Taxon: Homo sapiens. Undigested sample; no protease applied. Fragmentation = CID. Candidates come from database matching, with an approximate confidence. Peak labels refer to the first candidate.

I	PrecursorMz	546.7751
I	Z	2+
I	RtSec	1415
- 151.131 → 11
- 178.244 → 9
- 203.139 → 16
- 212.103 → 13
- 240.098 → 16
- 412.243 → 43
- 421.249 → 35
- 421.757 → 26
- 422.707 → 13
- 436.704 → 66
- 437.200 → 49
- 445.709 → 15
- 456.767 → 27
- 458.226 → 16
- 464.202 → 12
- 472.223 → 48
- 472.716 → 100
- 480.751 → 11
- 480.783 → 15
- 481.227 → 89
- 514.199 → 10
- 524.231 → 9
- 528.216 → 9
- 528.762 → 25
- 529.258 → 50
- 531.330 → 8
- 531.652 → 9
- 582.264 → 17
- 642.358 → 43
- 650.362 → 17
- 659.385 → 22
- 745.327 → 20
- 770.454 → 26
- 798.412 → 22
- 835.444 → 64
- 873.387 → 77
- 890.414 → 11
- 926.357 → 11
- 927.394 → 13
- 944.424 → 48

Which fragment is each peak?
{"y2": 203.139, "y5": 650.362, "y7": 835.444, "b7": 890.414, "b7^2+": 445.709, "b8^2+": 481.227, "b2-H2O": 240.098, "b5-NH3": 582.264, "b6-NH3": 745.327, "b7-NH3": 873.387, "b7-H2O^2+": 436.704, "b7-NH3^2+": 437.200, "b8-NH3": 944.424, "b8-H2O^2+": 472.223, "b8-NH3^2+": 472.716}

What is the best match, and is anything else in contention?
QEGQRYQAL
Conf.: high, 99%

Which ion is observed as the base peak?
You are looking at b8-NH3^2+ at m/z 472.716, which corresponds to the first 8 residues (QEGQRYQA), charge 2+ after loss of ammonia.

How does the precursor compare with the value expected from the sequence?
The calculated m/z is 546.7753, so the error is -0.3 ppm.

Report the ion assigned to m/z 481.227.
At m/z 481.227: b8^2+, corresponding to the first 8 residues (QEGQRYQA), charge 2+.